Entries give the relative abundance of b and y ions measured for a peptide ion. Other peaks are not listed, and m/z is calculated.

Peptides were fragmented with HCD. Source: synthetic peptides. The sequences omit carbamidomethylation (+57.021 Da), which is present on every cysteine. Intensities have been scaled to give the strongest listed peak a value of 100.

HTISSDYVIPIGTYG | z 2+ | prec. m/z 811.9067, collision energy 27
239.103   20 [y2]
340.150   2 [y3]
352.198   5 [b3]
397.172   6 [y4]
439.230   2 [b4]
452.214   3 [b8²⁺]
508.756   4 [b9²⁺]
510.256   2 [y5]
526.262   1 [b5]
557.282   3 [b10²⁺]
607.309   91 [y6]
641.289   6 [b6]
720.393   7 [y7]
804.352   10 [b7]
903.421   40 [b8]
1016.505   100 [b9]
1113.557   1 [b10]
1226.642   8 [b11]
1283.663   3 [b12]
1384.711   3 [b13]

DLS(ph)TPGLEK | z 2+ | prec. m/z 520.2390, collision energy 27
147.113   13 [y1]
229.118   45 [b2]
272.160   7 [y5²⁺]
276.155   10 [y2]
389.239   3 [y3]
396.117   6 [b3]
446.261   8 [y4]
543.314   100 [y5]
644.361   30 [y6]
811.360   80 [y7]

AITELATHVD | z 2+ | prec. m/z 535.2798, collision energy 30
134.045   1 [y1]
185.128   57 [b2]
233.113   6 [y2]
286.176   15 [b3]
370.172   29 [y3]
415.219   13 [b4]
443.219   11 [y8²⁺]
471.220   23 [y4]
528.303   3 [b5]
542.257   43 [y5]
655.341   64 [y6]
784.384   25 [y7]
837.446   3 [b8]
885.431   100 [y8]

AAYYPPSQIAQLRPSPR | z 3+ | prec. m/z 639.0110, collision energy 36
143.081   3 [b2]
175.119   3 [y1]
272.172   1 [y2]
306.145   18 [b3]
456.257   7 [y4]
462.772   2 [y8²⁺]
519.314   2 [y9²⁺]
583.344   4 [y10²⁺]
626.860   11 [y11²⁺]
675.386   49 [y12²⁺]
723.912   100 [y13²⁺]
805.444   13 [y14²⁺]
886.976   4 [y15²⁺]
924.537   2 [y8]

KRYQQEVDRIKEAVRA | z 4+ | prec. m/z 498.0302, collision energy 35
224.637   7 [b3²⁺]
225.138   1 [y6³⁺]
246.156   7 [y2]
285.203   2 [b2]
288.666   17 [b4²⁺]
314.866   5 [y8³⁺]
337.203   4 [y6²⁺]
345.224   11 [y3]
352.696   2 [b5²⁺]
386.231   4 [y10³⁺]
401.879   5 [b9³⁺]
416.262   25 [y4]
417.217   5 [b6²⁺]
448.267   6 [b3]
466.751   2 [b7²⁺]
471.932   2 [y12³⁺]
482.272   4 [b11³⁺]
514.618   1 [y13³⁺]
524.265   2 [b8²⁺]
525.286   4 [b12³⁺]
529.309   51 [y9²⁺]
545.304   27 [y5]
568.972   1 [y14³⁺]
576.325   14 [b4]
578.844   100 [y10²⁺]
602.315   4 [b9²⁺]
621.006   26 [y15³⁺]
643.365   77 [y11²⁺]
658.857   1 [b10²⁺]
673.399   7 [y6]
704.384   2 [b5]
707.394   25 [y12²⁺]
722.905   2 [b11²⁺]
771.423   1 [y13²⁺]
786.483   5 [y7]
833.426   1 [b6]

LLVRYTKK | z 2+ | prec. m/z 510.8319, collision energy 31
147.113   60 [y1]
227.175   19 [b2]
275.208   12 [y2]
397.748   5 [y6²⁺]
437.779   7 [b7²⁺]
454.290   12 [y7²⁺]
482.345   5 [b4]
695.420   5 [y5]
746.456   19 [b6]
794.488   28 [y6]
874.551   100 [b7]
907.572   7 [y7]

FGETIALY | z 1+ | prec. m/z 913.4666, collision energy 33
182.081   9 [y1]
205.097   43 [b2]
295.165   22 [y2]
334.140   100 [b3]
435.187   86 [b4]
548.271   24 [b5]
619.309   47 [b6]
732.393   3 [b7]

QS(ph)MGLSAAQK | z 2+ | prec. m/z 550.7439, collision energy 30
147.113   24 [y1]
275.171   14 [y2]
296.064   6 [b2]
346.208   20 [y3]
417.246   26 [y4]
504.278   100 [y5]
617.362   19 [y6]
674.383   72 [y7]
805.424   19 [y8]
972.422   6 [y9]

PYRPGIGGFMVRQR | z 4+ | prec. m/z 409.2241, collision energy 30
175.119   2 [y1]
286.153   2 [b5²⁺]
345.197   2 [y5²⁺]
406.557   2 [y11³⁺]
417.224   1 [b3]
418.732   1 [y6²⁺]
447.242   3 [y7²⁺]
458.591   9 [y12³⁺]
473.251   1 [b9²⁺]
475.753   18 [y8²⁺]
512.945   100 [y13³⁺]
532.295   2 [y9²⁺]
560.806   4 [y10²⁺]
571.299   4 [b5]
609.332   16 [y11²⁺]

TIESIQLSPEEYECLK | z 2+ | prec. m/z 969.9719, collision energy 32
147.113   4 [y1]
215.139   64 [b2]
260.197   4 [y2]
344.182   24 [b3]
420.228   32 [y3]
431.214   27 [b4]
534.239   4 [y8²⁺]
544.298   6 [b5]
549.270   21 [y4]
672.356   7 [b6]
712.333   26 [y5]
785.440   4 [b7]
841.376   16 [y6]
1067.471   99 [y8]
1154.503   100 [y9]
1267.588   45 [y10]
1395.646   23 [y11]
1508.730   6 [y12]
1595.762   9 [y13]
1724.805   4 [y14]

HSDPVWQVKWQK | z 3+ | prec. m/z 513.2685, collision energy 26
147.113   16 [y1]
225.098   16 [b2]
340.125   32 [b3]
361.666   11 [b6²⁺]
437.178   26 [b4]
461.251   21 [y3]
501.780   32 [y7²⁺]
536.246   100 [b5]
589.346   26 [y4]
599.840   42 [y9²⁺]
632.317   5 [b10²⁺]
657.354   11 [y10²⁺]
688.414   37 [y5]
696.346   11 [b11²⁺]
700.870   26 [y11²⁺]
722.326   21 [b6]
816.473   26 [y6]
850.384   11 [b7]
949.453   11 [b8]
1002.552   21 [y7]